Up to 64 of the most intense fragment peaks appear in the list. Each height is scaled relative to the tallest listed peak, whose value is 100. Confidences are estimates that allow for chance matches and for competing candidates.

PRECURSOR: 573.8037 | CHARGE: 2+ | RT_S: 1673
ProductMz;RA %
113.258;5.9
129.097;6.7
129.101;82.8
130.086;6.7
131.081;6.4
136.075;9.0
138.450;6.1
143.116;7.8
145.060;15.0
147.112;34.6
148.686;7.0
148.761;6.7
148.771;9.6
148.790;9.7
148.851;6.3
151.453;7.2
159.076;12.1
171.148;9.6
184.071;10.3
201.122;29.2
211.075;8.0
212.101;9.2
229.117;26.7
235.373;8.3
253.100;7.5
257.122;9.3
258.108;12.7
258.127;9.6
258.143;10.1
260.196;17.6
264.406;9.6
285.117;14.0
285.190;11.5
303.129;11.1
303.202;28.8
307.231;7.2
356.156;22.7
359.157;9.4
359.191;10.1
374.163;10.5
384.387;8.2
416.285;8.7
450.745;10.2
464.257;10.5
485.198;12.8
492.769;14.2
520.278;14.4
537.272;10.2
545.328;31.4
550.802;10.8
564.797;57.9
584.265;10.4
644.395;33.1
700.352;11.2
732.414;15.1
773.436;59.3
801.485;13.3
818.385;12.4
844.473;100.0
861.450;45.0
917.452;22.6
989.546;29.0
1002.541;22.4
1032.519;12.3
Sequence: GSGTAEVELK[Formyl]K
Certainty: 90%
Close rivals: none
Monoisotopic mass: 1145.5928 Da | Bond coverage: 8 of 10 | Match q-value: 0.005 | Source protein: Pyruvate kinase PKM (PKM, P14618) | Residues: 126-136 | Taxon: Homo sapiens | Order taken from the database: G1-S2, G3-T4
Matched peaks: 129.101 [y1-H2O]; 130.086 [y1-NH3]; 131.081 [internal-GT-CO]; 145.060 [b2]; 147.112 [y1]; 159.076 [internal-GT]; 184.071 [b3-H2O]; 201.122 [internal-EV-CO]; 229.117 [internal-EV]; 285.117 [b4-H2O]; 285.190 [y2-H2O]; 303.129 [b4]; 303.202 [y2]; 356.156 [b5-H2O]; 359.157 [internal-GTAE]; 374.163 [b5]; 416.285 [y3]; 464.257 [y8-H2O++]; 485.198 [b6-H2O]; 492.769 [y9-H2O++]; 545.328 [y4]; 564.797 [precursor-H2O++]; 584.265 [b7-H2O]; 644.395 [y5]; 773.436 [y6]; 844.473 [y7]; 1002.541 [y9]

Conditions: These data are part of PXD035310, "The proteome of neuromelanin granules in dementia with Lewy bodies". Sampled organism(s): Homo sapiens. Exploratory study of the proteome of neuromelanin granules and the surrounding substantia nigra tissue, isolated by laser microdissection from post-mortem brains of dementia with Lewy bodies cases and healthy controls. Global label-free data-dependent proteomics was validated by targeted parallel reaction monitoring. Digestion: trypsin. Instrument used: Orbitrap Fusion Lumos. Fragmentation used: HCD.